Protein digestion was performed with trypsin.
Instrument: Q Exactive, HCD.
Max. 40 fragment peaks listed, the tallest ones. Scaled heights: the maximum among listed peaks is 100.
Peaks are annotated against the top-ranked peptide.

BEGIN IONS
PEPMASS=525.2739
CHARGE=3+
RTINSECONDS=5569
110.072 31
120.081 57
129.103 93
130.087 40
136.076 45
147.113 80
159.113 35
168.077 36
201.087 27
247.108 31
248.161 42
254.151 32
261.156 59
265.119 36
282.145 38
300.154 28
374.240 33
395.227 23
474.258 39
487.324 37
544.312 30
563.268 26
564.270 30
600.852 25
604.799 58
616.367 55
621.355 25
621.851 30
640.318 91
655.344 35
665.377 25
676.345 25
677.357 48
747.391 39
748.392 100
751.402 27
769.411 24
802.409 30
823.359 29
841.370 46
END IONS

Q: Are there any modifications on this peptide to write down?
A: No, none.

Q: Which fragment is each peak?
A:
| m/z | ion |
|---|---|
| 147.113 | y1 |
| 261.156 | y2 |
| 374.240 | y3 |
| 487.324 | y4 |
| 616.367 | y5 |
| 544.312 | y9++ |
| 600.852 | y10++ |
| 665.377 | y11++ |
| 129.103 | y1-H2O |
| 130.087 | y1-NH3 |
| 841.370 | b7-H2O |

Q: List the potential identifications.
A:
#1 EDEIRESVEIINK - 99%

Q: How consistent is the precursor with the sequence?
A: That is an error of +0.2 ppm, since the calculated m/z is 525.2738.

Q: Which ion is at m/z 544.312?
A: m/z: 544.312 | Ion: y9++ | Description: the last 9 residues (RESVEIINK), charge 2+